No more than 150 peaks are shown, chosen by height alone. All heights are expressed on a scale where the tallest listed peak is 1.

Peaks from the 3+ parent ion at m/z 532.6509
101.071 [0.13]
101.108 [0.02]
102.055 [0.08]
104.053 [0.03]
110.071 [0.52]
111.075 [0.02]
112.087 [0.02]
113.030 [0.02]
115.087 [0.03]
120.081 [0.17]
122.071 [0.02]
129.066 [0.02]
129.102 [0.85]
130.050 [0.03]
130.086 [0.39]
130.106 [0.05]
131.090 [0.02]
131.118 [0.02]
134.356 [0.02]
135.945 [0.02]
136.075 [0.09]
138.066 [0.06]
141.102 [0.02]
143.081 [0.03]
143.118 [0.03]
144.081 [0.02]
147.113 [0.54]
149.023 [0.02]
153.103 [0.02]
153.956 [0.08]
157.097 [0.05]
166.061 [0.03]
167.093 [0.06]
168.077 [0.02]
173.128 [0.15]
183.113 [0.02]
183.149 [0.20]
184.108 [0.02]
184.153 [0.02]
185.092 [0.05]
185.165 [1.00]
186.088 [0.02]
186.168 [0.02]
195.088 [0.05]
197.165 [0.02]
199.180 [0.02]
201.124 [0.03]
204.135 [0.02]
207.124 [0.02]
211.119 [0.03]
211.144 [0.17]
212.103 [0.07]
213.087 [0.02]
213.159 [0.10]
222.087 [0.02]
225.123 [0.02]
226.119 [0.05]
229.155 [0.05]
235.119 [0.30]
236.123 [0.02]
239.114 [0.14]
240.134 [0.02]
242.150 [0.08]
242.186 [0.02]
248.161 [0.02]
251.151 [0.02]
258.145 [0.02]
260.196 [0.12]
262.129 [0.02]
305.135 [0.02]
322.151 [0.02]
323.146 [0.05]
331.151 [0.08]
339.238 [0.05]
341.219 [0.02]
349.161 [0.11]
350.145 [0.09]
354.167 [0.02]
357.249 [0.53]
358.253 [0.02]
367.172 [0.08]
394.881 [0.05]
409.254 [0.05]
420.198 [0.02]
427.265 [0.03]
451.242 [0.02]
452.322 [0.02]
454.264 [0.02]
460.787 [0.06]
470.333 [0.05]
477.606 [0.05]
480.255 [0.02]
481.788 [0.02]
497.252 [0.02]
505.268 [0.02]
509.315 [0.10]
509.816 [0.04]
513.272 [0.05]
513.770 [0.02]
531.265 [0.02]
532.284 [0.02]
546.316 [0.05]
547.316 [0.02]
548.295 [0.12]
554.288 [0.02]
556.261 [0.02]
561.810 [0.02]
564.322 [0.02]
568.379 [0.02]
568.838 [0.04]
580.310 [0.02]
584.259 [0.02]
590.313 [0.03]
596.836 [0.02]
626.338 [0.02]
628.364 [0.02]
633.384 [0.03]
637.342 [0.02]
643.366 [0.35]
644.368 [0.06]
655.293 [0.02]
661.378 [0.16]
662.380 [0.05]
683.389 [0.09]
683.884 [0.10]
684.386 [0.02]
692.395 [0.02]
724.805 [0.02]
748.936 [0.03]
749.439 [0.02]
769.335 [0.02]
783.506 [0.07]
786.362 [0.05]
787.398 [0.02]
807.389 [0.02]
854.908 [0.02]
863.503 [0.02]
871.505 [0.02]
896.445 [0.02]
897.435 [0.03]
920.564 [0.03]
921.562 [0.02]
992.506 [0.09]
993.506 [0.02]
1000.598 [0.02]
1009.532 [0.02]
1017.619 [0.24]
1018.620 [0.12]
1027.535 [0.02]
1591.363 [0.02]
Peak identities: 147.113 -> y1 +K, 260.196 -> y2 +L, 357.249 -> y3 +P, 470.333 -> y4 +L, 783.506 -> y7 +ANK, 920.564 -> y8 +H, 460.787 -> y8++, 1017.619 -> y9 +P, 509.315 -> y9++, 628.364 -> y11++ +TH, 692.395 -> y12++ +Q, 748.936 -> y13++ +I, 213.159 -> b2 +VI, 341.219 -> b3 +Q, 129.102 -> y1-H2O, 130.086 -> y1-NH3, 242.186 -> y2-H2O, 339.238 -> y3-H2O, 452.322 -> y4-H2O, 1000.598 -> y9-NH3, 683.389 -> y12-H2O++, 683.884 -> y12-NH3++, 185.165 -> a2, 183.149 -> LP-CO internal, 186.088 -> AN internal, 207.124 -> HP-CO internal, 211.119 -> TH-CO internal, 211.144 -> LP internal, 235.119 -> HP internal, 239.114 -> TH internal, 242.150 -> IQ internal, 323.146 -> HAN internal, 349.161 -> QTH-H2O internal, 367.172 -> QTH internal, 420.198 -> PHAN internal, 427.265 -> ANKL internal, 451.242 -> HANK internal, 480.255 -> IQTH internal, 548.295 -> PHANK internal, 661.378 -> PHANKL internal, 101.071 -> imm(Q), 101.108 -> imm(K), 110.071 -> imm(H), 111.075 -> imm(H) 13C, 130.106 -> y1-H2O 13C, 131.090 -> y1-NH3 13C, 184.153 -> LP-CO internal 13C, 186.168 -> a2 13C, 236.123 -> HP internal 13C, 358.253 -> y3 13C, 509.816 -> y9++ 13C, 662.380 -> PHANKL internal 13C, 684.386 -> y12-NH3++ 13C, 749.439 -> y13++ 13C, 921.562 -> y8 13C, 1018.620 -> y9 13C
Candidates, best first:
- VIQTHPHANKLPLK | 99%
PTMs: none
Molecular formula: C73H122N22O18
Theoretical neutral mass: 1594.9307 Da
Precursor error: +0.1 ppm
Matched intensity: 68%
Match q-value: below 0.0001
Source protein: Actin-histidine N-methyltransferase (Setd3, Q91WC0)
Position in protein: 223-236
Precursor neutral mass: 1594.931 Da

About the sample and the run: Species of origin: Mus musculus. Sample details: fraction: SAX fraction pH 11. Proteins were cut into peptides with trypsin. The data were collected using HCD fragmentation.